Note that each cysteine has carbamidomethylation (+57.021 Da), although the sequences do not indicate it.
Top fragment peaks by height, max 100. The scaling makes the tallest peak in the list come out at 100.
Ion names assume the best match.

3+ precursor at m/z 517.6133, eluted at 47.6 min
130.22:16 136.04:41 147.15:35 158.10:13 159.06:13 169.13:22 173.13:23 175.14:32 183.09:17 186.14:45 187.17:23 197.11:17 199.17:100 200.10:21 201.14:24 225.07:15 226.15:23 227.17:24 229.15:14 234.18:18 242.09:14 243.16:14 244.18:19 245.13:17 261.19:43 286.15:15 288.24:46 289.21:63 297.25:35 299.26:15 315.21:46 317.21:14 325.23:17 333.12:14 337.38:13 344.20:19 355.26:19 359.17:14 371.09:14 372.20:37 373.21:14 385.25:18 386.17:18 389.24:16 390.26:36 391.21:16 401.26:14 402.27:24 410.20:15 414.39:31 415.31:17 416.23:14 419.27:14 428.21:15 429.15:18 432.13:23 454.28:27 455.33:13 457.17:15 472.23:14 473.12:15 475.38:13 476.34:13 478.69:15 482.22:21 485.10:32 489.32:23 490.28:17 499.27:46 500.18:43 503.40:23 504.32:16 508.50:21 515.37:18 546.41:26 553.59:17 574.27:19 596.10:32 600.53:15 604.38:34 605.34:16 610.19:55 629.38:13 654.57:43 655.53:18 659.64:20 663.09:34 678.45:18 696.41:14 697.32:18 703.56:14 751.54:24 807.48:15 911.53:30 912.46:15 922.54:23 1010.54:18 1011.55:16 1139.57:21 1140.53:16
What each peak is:
| m/z | ion |
|---|---|
| 147.15 | y1 |
| 199.17 | a2 |
| 227.17 | b2 |
| 243.16 | y2-H2O |
| 244.18 | y2-NH3 |
| 261.19 | y2 |
| 390.26 | y3 |
| 503.40 | y4 |
| 604.38 | y5 |
| 605.34 | y5 iso1 |
| 663.09 | y11^2 |
| 911.53 | y7 |
| 912.46 | y7 iso1 |
| 1010.54 | y8 |
| 1139.57 | y9 |
| 1140.53 | y9 iso1 |
Likeliest peptide: LIGKEVCFTIENK [99%]
Mods: only the fixed ones; Elemental formula: C69H115N17O21S; Calculated mass: 1549.8174 Da; Mass error: +0.4 ppm; Bonds covered: 9 of 12; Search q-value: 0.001; Protein: Staphylococcal nuclease domain-containing protein 1 (Snd1, Q78PY7); Residues: 90-102; Taxon: Mus musculus; Measured neutral mass: 1549.818 Da; Order not fixed by the main ion series: G3-K4, C7-F8

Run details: The sample derives from Mus musculus. The study asks how the C-terminal domain of the transcriptional coactivator PGC-1α binds RNA and assembles protein complexes in muscle cells. Recombinant His-tagged PGC-1α CTD was used to pull down interacting proteins from C2C12 myotube nuclear extracts, with or without RNase treatment, against no-bait controls; TMT proteomics was also performed. The proteins underwent trypsin digestion. Fragment m/z values are accurate only to about 0.5.